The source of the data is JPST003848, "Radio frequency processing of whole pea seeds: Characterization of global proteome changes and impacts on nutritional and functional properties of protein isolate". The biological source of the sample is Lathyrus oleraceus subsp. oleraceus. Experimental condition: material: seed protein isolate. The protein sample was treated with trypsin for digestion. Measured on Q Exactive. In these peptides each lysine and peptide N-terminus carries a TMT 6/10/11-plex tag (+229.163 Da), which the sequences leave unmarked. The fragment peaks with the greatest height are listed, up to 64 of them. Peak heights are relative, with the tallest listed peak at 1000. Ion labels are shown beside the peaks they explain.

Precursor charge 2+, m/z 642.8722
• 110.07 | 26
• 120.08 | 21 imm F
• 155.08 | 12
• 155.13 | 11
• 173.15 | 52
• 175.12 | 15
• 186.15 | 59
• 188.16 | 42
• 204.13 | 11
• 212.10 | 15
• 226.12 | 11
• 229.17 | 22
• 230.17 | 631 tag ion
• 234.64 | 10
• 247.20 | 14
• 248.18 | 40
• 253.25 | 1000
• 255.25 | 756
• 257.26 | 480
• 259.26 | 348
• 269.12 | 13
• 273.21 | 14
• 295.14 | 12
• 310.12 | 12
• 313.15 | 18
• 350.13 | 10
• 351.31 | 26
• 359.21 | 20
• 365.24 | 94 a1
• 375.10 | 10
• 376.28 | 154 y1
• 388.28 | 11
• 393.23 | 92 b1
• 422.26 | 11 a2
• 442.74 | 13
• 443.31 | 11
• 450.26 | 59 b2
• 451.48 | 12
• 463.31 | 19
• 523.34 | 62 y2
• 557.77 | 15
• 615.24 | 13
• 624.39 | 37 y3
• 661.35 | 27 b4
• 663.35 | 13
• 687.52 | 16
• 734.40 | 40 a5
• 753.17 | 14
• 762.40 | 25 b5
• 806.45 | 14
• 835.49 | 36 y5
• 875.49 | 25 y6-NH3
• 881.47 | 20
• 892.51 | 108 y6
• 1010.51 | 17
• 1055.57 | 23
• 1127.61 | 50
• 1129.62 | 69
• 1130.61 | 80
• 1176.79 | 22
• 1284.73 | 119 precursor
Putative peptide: YGPNTFK (90%)
PTMs: only the fixed ones | Chemical formula: C55[13C]8H95N11[15N]2O15 | Monoisotopic mass: 1283.7280 Da | Precursor mass error: +1.5 ppm | Explained intensity: 31% | Measured neutral mass: 1283.730 Da | Stretches of unproven order: P3-N4